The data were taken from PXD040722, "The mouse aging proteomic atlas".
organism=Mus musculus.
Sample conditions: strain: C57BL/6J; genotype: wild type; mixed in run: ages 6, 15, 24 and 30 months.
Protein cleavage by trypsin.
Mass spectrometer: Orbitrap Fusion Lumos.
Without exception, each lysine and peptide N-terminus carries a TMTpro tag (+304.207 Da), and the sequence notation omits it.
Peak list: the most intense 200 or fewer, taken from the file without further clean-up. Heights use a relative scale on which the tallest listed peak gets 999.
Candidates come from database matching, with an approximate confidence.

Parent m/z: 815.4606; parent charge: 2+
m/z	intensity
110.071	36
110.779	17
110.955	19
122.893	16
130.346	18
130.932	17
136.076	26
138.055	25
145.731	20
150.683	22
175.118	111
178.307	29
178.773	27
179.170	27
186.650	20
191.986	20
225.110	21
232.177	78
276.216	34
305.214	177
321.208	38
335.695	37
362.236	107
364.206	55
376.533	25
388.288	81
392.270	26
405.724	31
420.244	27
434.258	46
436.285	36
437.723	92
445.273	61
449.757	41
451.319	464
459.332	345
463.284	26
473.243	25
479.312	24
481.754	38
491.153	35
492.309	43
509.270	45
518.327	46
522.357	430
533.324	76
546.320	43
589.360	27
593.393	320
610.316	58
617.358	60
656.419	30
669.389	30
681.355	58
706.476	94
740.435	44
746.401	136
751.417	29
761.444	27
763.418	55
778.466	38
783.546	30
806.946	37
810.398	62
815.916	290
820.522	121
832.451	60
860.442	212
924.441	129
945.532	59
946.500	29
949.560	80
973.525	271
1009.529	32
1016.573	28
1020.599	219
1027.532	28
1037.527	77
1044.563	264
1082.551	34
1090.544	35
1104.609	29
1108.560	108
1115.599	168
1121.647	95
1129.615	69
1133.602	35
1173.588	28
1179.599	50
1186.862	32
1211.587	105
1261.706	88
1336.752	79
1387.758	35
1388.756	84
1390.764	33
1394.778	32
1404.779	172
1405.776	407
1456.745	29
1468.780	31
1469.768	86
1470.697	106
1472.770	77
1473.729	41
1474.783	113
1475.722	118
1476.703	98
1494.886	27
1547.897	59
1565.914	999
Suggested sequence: GM[+15.9949]TAENLAAK [99%]
Modifications: oxidation on M2
Cleavages seen: 9 of 9
Organism: Mus musculus
Peptide ends: one end was not made by the enzyme
Annotated peaks:
ion	m/z
tag ion	305.21
b1+	362.24
b2-CH4SO+	445.27
y1+	451.32
b2+	509.27
y2+	522.36
b3-CH4SO+	546.32
y3+	593.39
b3+	610.32
b4-CH4SO+	617.36
b4+	681.36
y4+	706.48
b5-CH4SO+	746.40
parent-NH3++	806.95
b5+	810.40
y5+	820.52
b6-CH4SO+	860.44
b6+	924.44
y6+	949.56
b7-CH4SO+	973.53
a7+	1009.53
y7+	1020.60
b7+	1037.53
b8-CH4SO+	1044.56
b8-H2O+	1090.54
b8+	1108.56
b9-CH4SO+	1115.60
y8+	1121.65
b9+	1179.60